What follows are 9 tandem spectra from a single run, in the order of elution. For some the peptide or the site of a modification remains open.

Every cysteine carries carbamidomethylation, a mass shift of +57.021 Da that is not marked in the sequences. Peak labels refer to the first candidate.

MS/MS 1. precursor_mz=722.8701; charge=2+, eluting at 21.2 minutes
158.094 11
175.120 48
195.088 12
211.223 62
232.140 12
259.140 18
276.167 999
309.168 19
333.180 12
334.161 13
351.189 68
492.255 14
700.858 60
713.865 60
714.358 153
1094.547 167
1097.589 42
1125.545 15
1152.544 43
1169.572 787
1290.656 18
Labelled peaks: 175.120 [y1], 276.167 [y2], 1094.547 [y10], 195.088 [b2], 351.189 [b3], 492.255 [b9^2], 1169.572 [b11], 158.094 [y1-NH3], 259.140 [y2-NH3], 1290.656 [y12-NH3], 333.180 [b3-H2O], 334.161 [b3-NH3], 1152.544 [b11-NH3], 713.865 [parent-H2O^2], 714.358 [parent-NH3^2]
Top hit: HGRPTSVTFADTR - 90%
Mass error: +2.6 ppm | Species: Brucella abortus

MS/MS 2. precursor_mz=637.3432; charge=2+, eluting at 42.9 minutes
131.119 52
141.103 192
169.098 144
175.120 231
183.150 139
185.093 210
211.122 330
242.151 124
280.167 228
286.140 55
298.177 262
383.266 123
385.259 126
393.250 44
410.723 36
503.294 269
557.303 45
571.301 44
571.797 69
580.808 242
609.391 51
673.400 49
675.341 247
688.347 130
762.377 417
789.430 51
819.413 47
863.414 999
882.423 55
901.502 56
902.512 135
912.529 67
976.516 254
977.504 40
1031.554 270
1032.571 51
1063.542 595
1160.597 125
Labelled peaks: 175.120 [y1], 503.294 [y5], 675.341 [y7], 762.377 [y8], 863.414 [y9], 976.516 [y10], 1063.542 [y11], 1160.597 [y12], 580.808 [y12^2], 298.177 [b3], 571.797 [y12-H2O^2], 280.167 [b3-H2O], 393.250 [b4-H2O], 183.150 [a2], 185.093 [internal-PS]
Top hit: LPSITSGDGGLTR - 99%
Mass error: +3.5 ppm | Species: Brucella abortus

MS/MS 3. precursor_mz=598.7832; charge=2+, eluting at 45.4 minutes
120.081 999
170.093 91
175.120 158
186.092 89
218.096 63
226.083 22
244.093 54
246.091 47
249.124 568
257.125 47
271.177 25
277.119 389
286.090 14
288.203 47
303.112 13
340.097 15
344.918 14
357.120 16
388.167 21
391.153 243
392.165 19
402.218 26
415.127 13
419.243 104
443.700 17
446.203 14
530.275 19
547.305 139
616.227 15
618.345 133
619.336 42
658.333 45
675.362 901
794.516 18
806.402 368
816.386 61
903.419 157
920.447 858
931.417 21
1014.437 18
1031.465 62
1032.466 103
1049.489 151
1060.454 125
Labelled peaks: 175.120 [y1], 288.203 [y2], 419.243 [y3], 547.305 [y4], 618.345 [y5], 675.362 [y6], 806.402 [y7], 920.447 [y8], 1049.489 [y9], 277.119 [b2], 271.177 [y2-NH3], 402.218 [y3-NH3], 530.275 [y4-NH3], 658.333 [y6-NH3], 903.419 [y8-NH3], 1032.466 [y9-NH3], 249.124 [a2], 218.096 [internal-NM-CO], 226.083 [internal-EN-H2O], 244.093 [internal-EN], 246.091 [internal-NM], 257.125 [internal-GAQ], 303.112 [internal-NMG], 388.167 [internal-MGAQ], 120.081 [Imm-F]
Top hit: FENMGAQMLR - 99%
Mass error: +3.4 ppm | Species: Brucella abortus

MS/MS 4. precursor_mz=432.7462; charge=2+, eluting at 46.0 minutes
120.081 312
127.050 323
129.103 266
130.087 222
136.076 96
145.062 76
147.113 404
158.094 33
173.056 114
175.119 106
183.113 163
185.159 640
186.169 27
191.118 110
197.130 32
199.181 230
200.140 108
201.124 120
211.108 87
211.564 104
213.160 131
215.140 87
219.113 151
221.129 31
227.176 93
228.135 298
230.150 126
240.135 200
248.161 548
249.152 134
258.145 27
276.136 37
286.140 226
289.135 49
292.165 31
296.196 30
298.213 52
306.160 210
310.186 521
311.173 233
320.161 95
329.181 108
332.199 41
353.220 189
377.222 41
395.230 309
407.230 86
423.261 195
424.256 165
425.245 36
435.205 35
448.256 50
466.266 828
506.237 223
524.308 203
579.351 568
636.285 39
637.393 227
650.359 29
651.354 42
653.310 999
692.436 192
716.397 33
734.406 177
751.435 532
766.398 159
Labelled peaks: 147.113 [y1], 248.161 [y2], 395.230 [y3], 466.266 [y4], 579.351 [y5], 692.436 [y6], 173.056 [b2], 286.140 [b3], 129.103 [y1-H2O], 130.087 [y1-NH3], 230.150 [y2-H2O], 377.222 [y3-H2O], 448.256 [y4-H2O], 145.062 [a2], 258.145 [a3], 298.213 [internal-LIA], 320.161 [internal-AFT], 332.199 [internal-IAF], 120.081 [Imm-F]
Top hit: GDLIAFTK - 99%
Mass error: +3.0 ppm | Species: Brucella abortus
Probable second peptide in the scan: VLFAEMR [z=2] - 175.119 [y1], 213.160 [b2], 306.160 [y2], 435.205 [y3], 506.237 [y4], 653.310 [y5], 766.398 [y6]

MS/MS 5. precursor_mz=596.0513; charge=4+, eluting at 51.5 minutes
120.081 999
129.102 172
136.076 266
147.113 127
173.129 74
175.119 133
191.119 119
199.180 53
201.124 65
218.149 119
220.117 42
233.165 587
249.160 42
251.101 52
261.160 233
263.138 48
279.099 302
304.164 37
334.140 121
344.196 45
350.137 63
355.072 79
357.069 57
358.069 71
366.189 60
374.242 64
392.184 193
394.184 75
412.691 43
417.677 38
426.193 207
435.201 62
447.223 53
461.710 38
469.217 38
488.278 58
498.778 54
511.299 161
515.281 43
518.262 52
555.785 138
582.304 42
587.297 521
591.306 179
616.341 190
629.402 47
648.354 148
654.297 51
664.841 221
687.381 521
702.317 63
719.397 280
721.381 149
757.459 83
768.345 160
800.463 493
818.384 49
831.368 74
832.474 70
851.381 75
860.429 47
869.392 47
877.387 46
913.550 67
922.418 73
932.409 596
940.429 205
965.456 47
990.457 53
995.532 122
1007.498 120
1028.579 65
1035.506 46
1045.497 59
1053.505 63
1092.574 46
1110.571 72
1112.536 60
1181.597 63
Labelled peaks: 147.113 [y1], 218.149 [y2], 374.242 [y4], 511.299 [y5], 648.354 [y6], 719.397 [y7], 832.474 [y8], 995.532 [y9], 1110.571 [y10], 555.785 [y10^2], 1181.597 [y11], 591.306 [y11^2], 664.841 [y12^2], 721.381 [y13^2], 394.184 [b4], 654.297 [b6], 768.345 [b7], 869.392 [b8], 435.201 [b8^2], 940.429 [b9], 1053.505 [b10], 129.102 [y1-H2O], 201.124 [y2-NH3], 1092.574 [y10-H2O], 582.304 [y11-H2O^2], 851.381 [b8-H2O], 426.193 [b8-H2O^2], 922.418 [b9-H2O], 461.710 [b9-H2O^2], 1035.506 [b10-H2O], 518.262 [b10-H2O^2], 366.189 [a4], 233.165 [internal-LF-CO], 261.160 [internal-LF], 334.140 [internal-FAD], 350.137 [internal-ADY], 447.223 [internal-LFAD], 120.081 [Imm-F], 136.076 [Imm-Y]
Top hit: AGQHPYNTALFADYIAHHGVAK - 99%
Mass error: +2.0 ppm | Species: Brucella abortus
Probable second peptide in the scan: YDILAQEALR [z=2] - 175.119 [y1], 279.099 [b2], 392.184 [b3], 616.341 [y5], 687.381 [y6], 800.463 [y7], 913.550 [y8], 1028.579 [y9]

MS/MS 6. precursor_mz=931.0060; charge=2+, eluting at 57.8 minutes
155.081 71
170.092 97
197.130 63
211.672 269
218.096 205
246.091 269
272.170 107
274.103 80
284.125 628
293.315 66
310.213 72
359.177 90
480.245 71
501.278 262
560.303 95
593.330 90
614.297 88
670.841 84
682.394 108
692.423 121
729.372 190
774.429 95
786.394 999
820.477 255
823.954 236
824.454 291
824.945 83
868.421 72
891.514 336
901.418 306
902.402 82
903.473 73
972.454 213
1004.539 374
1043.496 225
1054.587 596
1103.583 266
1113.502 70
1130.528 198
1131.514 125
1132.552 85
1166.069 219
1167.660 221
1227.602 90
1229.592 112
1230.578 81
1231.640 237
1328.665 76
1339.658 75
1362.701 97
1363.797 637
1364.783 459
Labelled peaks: 272.170 [y2], 692.423 [y6], 820.477 [y8], 891.514 [y9], 1054.587 [y10], 1167.660 [y11], 1363.797 [y13], 682.394 [y13^2], 823.954 [y16^2], 284.125 [internal-PGE], 310.213 [internal-PVI], 480.245 [internal-PGEPV], 593.330 [internal-PGEPVI], 824.454 [y16^2+i]
Top hit: DVPGEPVIYAGAGIIHPR - 90%
Mass error: +4.3 ppm | Species: Brucella abortus

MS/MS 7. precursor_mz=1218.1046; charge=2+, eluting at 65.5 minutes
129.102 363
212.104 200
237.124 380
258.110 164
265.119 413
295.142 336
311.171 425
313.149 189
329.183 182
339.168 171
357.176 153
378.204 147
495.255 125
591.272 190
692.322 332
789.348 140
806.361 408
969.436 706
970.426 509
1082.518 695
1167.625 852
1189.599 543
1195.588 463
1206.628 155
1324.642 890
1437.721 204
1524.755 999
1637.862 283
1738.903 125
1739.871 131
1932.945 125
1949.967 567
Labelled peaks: 591.272 [y5], 692.322 [y6], 806.361 [y7], 969.436 [y8], 1082.518 [y9], 1195.588 [y10], 1324.642 [y11], 1437.721 [y12], 1524.755 [y13], 1637.862 [y14], 1738.903 [y15], 1949.967 [y17], 258.110 [b3], 357.176 [b4], 129.102 [y1-H2O], 789.348 [y7-NH3], 1932.945 [y17-NH3], 339.168 [b4-H2O], 329.183 [a4], 212.104 [internal-PN], 295.142 [internal-PNT-H2O], 313.149 [internal-PNT]
Top hit: EAGVEPNTLSIELLYNTSENNK - 99%
Mass error: +3.4 ppm | Species: Brucella abortus

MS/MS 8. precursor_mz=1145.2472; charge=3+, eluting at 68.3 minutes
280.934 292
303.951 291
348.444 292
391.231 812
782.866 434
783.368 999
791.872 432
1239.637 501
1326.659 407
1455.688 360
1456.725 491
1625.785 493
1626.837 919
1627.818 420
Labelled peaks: 391.231 [y3], 1239.637 [y11], 1326.659 [y12], 1455.688 [y13], 1625.785 [y15], 791.872 [b15^2], 782.866 [b15-H2O^2]
Top hit: APIIMLTGHDTESDTILGLESGANDYVTKPFK - 60%

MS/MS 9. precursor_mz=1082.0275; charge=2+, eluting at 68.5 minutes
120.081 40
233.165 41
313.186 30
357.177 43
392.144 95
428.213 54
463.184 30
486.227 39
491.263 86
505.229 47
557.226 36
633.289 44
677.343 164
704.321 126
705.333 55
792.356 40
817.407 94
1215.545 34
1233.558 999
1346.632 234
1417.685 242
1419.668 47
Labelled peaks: 491.263 [y4], 677.343 [y5], 792.356 [y6], 1233.558 [y10], 1346.632 [y11], 1417.685 [y12], 505.229 [b4], 633.289 [b6], 817.407 [b8], 1215.545 [y10-H2O], 233.165 [a2], 313.186 [internal-AGIA], 357.177 [internal-DAGI], 392.144 [internal-FED], 463.184 [internal-FEDA], 120.081 [Imm-F]
Top hit: IFEDAGIAIPTQDDWCALK - 90%
Mass error: +2.3 ppm | Species: Brucella abortus

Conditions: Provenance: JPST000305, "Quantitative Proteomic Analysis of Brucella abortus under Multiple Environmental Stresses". Sample: Brucella abortus. Brucella abortus was exposed for 3 h to seven single stresses (serum, nutrient starvation, acid/heat/salt/osmotic, peroxide/nitric oxide, oxygen deficiency, iron limitation, polymyxin B) and a combined multi-stress, then compared with a control grown in tryptic soy broth. Label-free proteomics quantified the proteome changes, with two biological and two technical replicates per condition. Experimental condition: strain: 104-M; material: cells. Proteolytic enzyme: trypsin. Measurements were performed with Q Exactive as the instrument.